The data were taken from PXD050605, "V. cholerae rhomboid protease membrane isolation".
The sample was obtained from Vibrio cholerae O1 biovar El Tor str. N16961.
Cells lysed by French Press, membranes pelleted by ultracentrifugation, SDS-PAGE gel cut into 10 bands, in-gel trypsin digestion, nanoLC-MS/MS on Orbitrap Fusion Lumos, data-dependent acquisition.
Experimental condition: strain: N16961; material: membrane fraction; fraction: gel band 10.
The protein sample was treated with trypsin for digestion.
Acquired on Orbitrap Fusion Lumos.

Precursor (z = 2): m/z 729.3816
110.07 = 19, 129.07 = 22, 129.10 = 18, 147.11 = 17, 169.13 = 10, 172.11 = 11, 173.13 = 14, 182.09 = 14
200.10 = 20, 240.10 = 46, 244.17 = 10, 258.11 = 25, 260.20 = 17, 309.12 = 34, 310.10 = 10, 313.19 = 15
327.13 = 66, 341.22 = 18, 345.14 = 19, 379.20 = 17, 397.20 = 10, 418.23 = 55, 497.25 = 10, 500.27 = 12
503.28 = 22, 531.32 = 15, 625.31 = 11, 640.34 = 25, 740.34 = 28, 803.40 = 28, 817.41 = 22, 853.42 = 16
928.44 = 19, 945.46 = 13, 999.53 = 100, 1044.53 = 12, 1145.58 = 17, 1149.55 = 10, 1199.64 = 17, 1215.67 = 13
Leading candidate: QAITVQGNDLPSSK (99%)
Modifications: none; Chemical formula: C61H104N18O23; Precursor mass error: -2.4 ppm; Intensity explained: 29%; Bond coverage: 8 of 13; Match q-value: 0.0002; Species: Vibrio cholerae
Annotation:
m/z 129.10: y1-18
m/z 147.11: y1
m/z 172.11: a2
m/z 182.09: b2-18
m/z 200.10: b2
m/z 313.19: b3
m/z 397.20: b4-17
m/z 418.23: y4
m/z 531.32: y5
m/z 817.41: y8
m/z 928.44: y9-17
m/z 945.46: y9
m/z 1044.53: y10
m/z 1145.58: y11
Likely interfering peptide: EQSLPVYHQDLK [z=2] - b2 258.11, y2 260.20, b3 345.14, y4 503.28, y5 640.34, y6 803.40, y8 999.53, y10 1199.64